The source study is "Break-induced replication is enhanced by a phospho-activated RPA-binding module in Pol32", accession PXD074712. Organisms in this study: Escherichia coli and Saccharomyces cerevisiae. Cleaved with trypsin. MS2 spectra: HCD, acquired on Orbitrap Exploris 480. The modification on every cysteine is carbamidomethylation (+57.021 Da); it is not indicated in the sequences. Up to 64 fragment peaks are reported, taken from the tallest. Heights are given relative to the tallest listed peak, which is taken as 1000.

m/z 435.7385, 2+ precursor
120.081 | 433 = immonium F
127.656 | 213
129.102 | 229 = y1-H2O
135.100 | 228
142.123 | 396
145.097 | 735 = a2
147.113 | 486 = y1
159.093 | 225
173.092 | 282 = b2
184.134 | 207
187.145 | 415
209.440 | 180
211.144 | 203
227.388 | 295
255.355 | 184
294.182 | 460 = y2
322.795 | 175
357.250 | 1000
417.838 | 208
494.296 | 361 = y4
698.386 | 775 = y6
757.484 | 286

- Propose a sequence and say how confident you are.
  ATGFSIFK
Match confidence: 0.98
Could also be: none